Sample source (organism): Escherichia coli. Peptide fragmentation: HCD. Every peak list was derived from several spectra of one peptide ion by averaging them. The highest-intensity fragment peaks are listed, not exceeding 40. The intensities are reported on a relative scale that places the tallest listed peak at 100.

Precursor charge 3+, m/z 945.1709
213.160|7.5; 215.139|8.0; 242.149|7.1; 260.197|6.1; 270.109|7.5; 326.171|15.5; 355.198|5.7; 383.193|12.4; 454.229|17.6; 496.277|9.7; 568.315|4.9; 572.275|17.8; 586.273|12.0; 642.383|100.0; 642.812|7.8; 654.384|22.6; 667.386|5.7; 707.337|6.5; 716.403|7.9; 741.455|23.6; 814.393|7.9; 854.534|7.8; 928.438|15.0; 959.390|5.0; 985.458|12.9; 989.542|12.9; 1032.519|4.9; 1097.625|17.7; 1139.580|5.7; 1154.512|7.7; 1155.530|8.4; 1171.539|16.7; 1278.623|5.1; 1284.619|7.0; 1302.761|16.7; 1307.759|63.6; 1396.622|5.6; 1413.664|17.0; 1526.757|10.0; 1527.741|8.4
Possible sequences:
1. VINDK[+58.0055]GENGWLEIPIDQLVPGDIIK | 0.99
Monoisotopic mass: 2832.4909 Da
Matched intensity: 81%
Backbone bonds with an ion: 13 of 24
Organism: Escherichia coli
Order not shown by the fragments: V1-I2, N3-E7, P14-I15, D16-Q17, P20-I23, I24-K25
Ion assignments:
  213.160 b2
  242.149 int. QL
  260.197 y2
  270.109 int. PGD
  326.171 int. PID
  383.193 int. PGDI
  454.229 int. PIDQ
  496.277 int. PGDII
  586.273 b10²⁺
  642.383 y6
  642.812 b11²⁺
  654.384 y12²⁺
  707.337 b12²⁺
  741.455 y7
  814.393 b7
  854.534 y8
  928.438 b8
  985.458 b9
  1097.625 y10
  1154.512 b10-NH3
  1155.530 b10-NH3 13C
  1171.539 b10
  1284.619 b11
  1307.759 y12
  1413.664 b12
  1526.757 b13
  1527.741 b13 13C